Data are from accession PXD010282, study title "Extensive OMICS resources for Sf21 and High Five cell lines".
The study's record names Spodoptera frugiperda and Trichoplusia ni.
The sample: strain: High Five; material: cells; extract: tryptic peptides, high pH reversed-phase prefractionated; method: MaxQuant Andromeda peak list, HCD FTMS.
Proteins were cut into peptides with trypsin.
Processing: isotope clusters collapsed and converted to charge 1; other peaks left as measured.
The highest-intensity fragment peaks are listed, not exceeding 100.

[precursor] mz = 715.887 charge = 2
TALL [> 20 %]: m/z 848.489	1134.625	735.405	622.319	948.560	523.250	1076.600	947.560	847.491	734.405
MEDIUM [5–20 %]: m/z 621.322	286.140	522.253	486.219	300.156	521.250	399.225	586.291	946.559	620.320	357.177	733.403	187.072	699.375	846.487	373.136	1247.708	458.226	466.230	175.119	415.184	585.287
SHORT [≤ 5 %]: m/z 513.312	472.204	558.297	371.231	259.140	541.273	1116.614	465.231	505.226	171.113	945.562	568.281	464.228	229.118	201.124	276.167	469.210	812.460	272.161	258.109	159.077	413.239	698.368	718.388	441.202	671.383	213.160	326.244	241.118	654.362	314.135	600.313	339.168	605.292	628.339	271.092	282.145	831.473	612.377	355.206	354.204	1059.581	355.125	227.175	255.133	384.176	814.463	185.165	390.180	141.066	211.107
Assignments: y1 (175.119) | y2 (276.167) | y4 (464.228) | y5 (521.250) | y6 (620.320) | y7 (733.403) | y8 (846.487) | y9 (945.562) | b2 (187.072) | b3 (300.156) | b4 (357.177) | b5 (486.219) | b6 (585.287) | b7 (698.368) | y2-NH3 (259.140) | y3-NH3 (390.180) | b3-H2O (282.145) | b4-H2O (339.168) | a2 (159.077) | a3 (272.161) | a5 (458.226)
Leading candidate: ADIGEVLLVGGMTR
Conf.: high
Lower-ranked matches: nothing close
Monoisotopic mass: 1429.7599 Da
Share of listed intensity explained: 17%
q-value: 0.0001
Protein: Heat shock 70 kDa protein cognate 5 (LOC113505692, A0A7E5WTY1)
Position in protein: 385-398
Measured neutral mass: 1429.759 Da